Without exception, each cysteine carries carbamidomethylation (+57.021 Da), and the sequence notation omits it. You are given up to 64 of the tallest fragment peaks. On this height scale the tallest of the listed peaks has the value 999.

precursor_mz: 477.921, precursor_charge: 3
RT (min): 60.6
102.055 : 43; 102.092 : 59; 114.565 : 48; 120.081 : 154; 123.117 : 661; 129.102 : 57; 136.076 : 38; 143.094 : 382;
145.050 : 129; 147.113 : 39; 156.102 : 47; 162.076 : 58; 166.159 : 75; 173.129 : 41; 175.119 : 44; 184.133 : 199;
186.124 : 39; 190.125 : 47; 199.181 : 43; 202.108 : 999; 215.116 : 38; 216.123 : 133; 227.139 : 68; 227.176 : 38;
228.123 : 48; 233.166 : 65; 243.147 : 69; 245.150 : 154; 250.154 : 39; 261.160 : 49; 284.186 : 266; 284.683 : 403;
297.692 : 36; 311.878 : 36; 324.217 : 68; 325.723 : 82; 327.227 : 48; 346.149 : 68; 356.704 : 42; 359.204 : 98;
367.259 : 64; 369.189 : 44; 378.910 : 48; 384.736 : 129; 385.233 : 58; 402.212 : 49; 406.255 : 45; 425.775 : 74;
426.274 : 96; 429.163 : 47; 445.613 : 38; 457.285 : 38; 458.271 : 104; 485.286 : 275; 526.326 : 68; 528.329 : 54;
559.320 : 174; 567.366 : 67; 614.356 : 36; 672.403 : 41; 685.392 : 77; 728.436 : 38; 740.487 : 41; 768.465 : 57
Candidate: FLAPDSEITVSPR
Chance of being right: 0.90
Theoretical neutral mass: 1430.7405 Da
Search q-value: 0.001
Protein match: Photosystem I reaction center subunit III (psaF, D1J7A8)
Location: 205-217
Protein's organism: Ectocarpus siliculosus
Observed mass: 1430.741 Da
Order not fixed by the main ion series: F1-L2, A3-E7, S11-P12
Interpreted peaks: y5 = 559.320, imm(F) = 120.081, y4 = 458.271, y3 = 359.204, b2-H2O = 243.147, a2 = 233.166, b2 = 261.160, y1 = 175.119, imm(E) = 102.055, y6 = 672.403

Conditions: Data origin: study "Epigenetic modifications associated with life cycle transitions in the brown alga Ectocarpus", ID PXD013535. The sample originates from Ectocarpus siliculosus. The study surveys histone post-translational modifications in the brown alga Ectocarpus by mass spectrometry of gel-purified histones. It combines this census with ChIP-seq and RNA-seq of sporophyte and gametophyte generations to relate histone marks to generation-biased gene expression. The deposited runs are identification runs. Sample conditions: strain: Ec32; material: histones from isolated nuclei; extract: acid-extracted histones, SDS-PAGE gel band, protease digest. Digestion of the proteins employed trypsin. The instrument in this experiment was Q Exactive HF-X; ions were fragmented by HCD.